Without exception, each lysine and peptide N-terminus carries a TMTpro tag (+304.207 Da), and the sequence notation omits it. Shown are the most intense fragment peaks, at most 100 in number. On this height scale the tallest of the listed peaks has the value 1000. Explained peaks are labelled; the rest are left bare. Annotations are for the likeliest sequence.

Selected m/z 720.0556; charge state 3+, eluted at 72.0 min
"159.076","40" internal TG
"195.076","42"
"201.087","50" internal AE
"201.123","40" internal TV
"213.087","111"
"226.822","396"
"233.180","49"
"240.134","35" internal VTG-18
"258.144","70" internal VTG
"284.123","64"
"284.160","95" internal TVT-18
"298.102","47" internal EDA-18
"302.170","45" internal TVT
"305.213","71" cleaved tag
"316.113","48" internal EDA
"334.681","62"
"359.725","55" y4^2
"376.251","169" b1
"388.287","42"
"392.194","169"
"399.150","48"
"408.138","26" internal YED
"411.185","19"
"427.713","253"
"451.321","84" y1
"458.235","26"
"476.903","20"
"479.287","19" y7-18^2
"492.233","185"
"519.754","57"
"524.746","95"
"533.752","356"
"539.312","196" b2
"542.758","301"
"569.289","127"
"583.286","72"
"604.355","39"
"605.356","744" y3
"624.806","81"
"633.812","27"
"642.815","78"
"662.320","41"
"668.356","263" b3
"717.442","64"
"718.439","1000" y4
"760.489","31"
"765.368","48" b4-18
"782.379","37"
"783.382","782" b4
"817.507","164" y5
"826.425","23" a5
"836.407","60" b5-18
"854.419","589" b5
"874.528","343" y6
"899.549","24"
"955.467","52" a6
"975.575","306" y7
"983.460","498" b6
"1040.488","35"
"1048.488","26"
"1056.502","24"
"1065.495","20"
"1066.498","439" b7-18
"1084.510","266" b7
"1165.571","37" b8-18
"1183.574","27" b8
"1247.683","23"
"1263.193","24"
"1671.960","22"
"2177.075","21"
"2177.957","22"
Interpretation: AYEDAETVTGVIN(-nh3)GK
Estimated confidence: likely

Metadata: Protein digestion was performed with trypsin. The instrument was Orbitrap Fusion Lumos.